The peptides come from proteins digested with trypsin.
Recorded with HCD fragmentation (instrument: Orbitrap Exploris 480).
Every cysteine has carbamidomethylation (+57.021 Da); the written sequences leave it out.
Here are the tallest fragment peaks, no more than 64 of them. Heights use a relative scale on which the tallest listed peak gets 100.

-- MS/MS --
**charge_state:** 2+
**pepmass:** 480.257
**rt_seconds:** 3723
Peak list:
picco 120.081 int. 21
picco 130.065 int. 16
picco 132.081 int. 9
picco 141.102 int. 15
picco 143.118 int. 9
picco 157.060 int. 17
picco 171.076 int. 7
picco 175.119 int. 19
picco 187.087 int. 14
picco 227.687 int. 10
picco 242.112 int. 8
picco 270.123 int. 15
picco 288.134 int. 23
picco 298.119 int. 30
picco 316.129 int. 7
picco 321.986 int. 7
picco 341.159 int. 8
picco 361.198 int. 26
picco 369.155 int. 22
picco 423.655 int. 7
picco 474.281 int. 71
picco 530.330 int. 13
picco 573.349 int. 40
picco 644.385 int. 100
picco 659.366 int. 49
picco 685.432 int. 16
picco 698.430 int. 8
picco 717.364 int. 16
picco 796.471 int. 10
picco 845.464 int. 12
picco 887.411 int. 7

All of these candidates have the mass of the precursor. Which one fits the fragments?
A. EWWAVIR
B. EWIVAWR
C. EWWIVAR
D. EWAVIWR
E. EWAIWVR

D fits best. Matched b and y ions: 3 for A, 4 for B, 3 for C, 6 for D and 4 for E.

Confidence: very high
What each peak is: 644.385 (y5); 474.281 (y3); 573.349 (y4); 298.119 (b2-H2O); 361.198 (y2); 288.134 (a2); 369.155 (b3-H2O); 175.119 (y1); 316.129 (b2)